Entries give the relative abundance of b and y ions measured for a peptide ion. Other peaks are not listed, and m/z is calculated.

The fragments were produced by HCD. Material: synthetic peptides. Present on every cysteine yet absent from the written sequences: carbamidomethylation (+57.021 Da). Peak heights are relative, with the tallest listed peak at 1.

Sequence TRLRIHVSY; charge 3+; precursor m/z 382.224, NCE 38
182.081; 0.60 y1
258.156; 0.06 b2
264.174; 0.37 b4++
269.113; 0.17 y2
320.716; 0.08 b5++
371.240; 0.02 b3
389.246; 1.00 b6++
438.780; 0.04 b7++
482.296; 0.04 b8++
527.341; 0.03 b4
640.425; 0.15 b5
777.484; 0.04 b6

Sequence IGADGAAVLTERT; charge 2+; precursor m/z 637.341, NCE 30
120.066; 0.04 y1
171.113; 0.70 b2
242.150; 0.29 b3
276.167; 0.11 y2
357.177; 0.36 b4
405.209; 0.15 y3
414.198; 0.13 b5
485.235; 0.14 b6
506.257; 0.51 y4
516.770; 0.01 y10++
552.288; 0.03 y11++
556.273; 0.11 b7
577.812; 0.04 b12++
580.799; 0.02 y12++
619.341; 1.00 y5
655.341; 0.11 b8
718.409; 0.76 y6
768.425; 0.03 b9
789.446; 0.99 y7
860.484; 0.28 y8
917.505; 0.59 y9
1032.532; 0.48 y10
1103.569; 0.18 y11
1160.591; 0.53 y12

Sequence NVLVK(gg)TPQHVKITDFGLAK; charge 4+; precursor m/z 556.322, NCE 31
147.113; 0.19 y1
214.119; 0.51 b2
218.150; 0.11 y2
268.166; 0.03 y5++
327.203; 0.14 b3
388.255; 0.05 y4
485.277; 0.03 y13+++
496.792; 0.06 y9++
518.959; 0.03 y14+++
535.324; 0.23 y5
546.327; 0.03 y10++
599.672; 0.46 y15+++
614.856; 0.15 y11++
632.695; 0.74 y16+++
650.351; 0.07 y6
670.390; 1.00 y17+++
678.885; 0.08 y12++
703.412; 0.05 y18+++
727.412; 0.73 y13++
751.398; 0.14 y7
777.936; 0.78 y14++
864.483; 0.15 y8
899.005; 0.95 y15++
948.539; 0.14 y16++
992.578; 0.19 y9
994.568; 0.04 b8
1091.646; 0.06 y10

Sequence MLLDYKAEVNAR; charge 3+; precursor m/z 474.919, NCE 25
245.132; 0.17 b2
358.216; 0.01 b3
360.199; 0.02 y3
394.225; 0.05 y7++
459.267; 0.03 y4
475.756; 0.27 y8++
533.270; 0.23 y9++
588.310; 0.07 y5
589.812; 1.00 y10++
646.354; 0.42 y11++
659.347; 0.18 y6
787.442; 0.04 y7
950.505; 0.02 y8
1065.532; 0.01 y9

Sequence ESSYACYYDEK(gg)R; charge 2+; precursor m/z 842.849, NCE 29
175.119; 0.11 y1
217.082; 0.05 b2
304.114; 0.13 b3
417.257; 0.18 y2
467.177; 0.05 b4
538.214; 0.04 b5
546.299; 0.23 y3
574.245; 0.08 y7++
609.764; 0.05 y8++
661.326; 0.36 y4
691.296; 0.04 y9++
734.812; 0.05 y10++
824.390; 0.63 y5
861.308; 0.03 b7
987.453; 0.78 y6
1147.484; 1.00 y7
1218.521; 0.77 y8
1381.584; 0.10 y9
1468.616; 0.05 y10

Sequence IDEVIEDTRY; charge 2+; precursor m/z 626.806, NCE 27
182.081; 0.19 y1
229.118; 0.42 b2
338.182; 0.03 y2
358.161; 0.53 b3
398.695; 0.04 y6++
439.230; 0.32 y3
448.230; 0.02 y7++
457.229; 0.27 b4
512.751; 0.02 y8++
536.269; 0.03 b9++
554.257; 0.21 y4
570.313; 0.05 b5
683.299; 0.60 y5
699.356; 0.02 b6
796.384; 1.00 y6
895.452; 0.32 y7
1024.495; 0.27 y8
1071.532; 0.02 b9
1139.521; 0.24 y9

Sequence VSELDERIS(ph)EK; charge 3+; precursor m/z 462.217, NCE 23
147.113; 0.05 y1
187.108; 0.21 b2
276.155; 0.02 y2
316.150; 0.02 b3
421.194; 0.14 y6++
429.234; 0.02 b4
443.154; 0.03 y3
478.708; 0.02 y7++
535.250; 0.10 y8++
544.261; 0.04 b5
599.771; 0.31 y9++
643.287; 1.00 y10++
841.382; 0.02 y6
956.408; 0.02 y7
1069.493; 0.01 y8

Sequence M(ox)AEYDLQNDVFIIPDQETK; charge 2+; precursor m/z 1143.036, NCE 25
219.080; 0.04 b2
248.160; 0.02 y2
348.122; 0.05 b3
505.262; 0.03 y4
511.186; 0.02 b4
620.289; 0.02 y5
626.213; 0.04 b5
717.341; 1.00 y6
739.297; 0.05 b6
830.425; 0.30 y7
867.355; 0.05 b7
943.509; 0.09 y8
981.398; 0.02 b8
1090.578; 0.15 y9
1096.425; 0.04 b9
1189.646; 0.04 y10
1195.494; 0.08 b10
1304.673; 0.03 y11
1342.562; 0.06 b11
1418.716; 0.08 y12
1455.646; 0.09 b12
1546.775; 0.05 y13
1568.730; 0.12 b13
1659.859; 0.02 y14
1774.886; 0.03 y15
1937.949; 0.02 y16

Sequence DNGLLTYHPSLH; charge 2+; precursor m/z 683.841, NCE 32
156.077; 1.00 y1
230.077; 0.28 b2
269.161; 0.08 y2
287.099; 0.70 b3
356.193; 0.07 y3
377.188; 0.02 y6++
400.183; 0.17 b4
427.711; 0.05 y7++
453.246; 0.69 y4
484.253; 0.06 y8++
540.795; 0.03 y9++
569.306; 0.05 y10++
590.305; 0.15 y5
614.314; 0.02 b6
626.328; 0.03 y11++
753.368; 0.17 y6
854.416; 0.36 y7
914.437; 0.04 b8
967.500; 0.38 y8
1080.584; 0.04 y9
1137.605; 0.04 y10

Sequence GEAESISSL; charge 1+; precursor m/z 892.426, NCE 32
132.102; 0.08 y1
187.071; 0.64 b2
219.134; 0.32 y2
258.108; 1.00 b3
306.166; 0.35 y3
387.151; 0.40 b4
419.250; 0.14 y4
474.183; 0.58 b5
587.267; 0.15 b6
674.299; 0.14 b7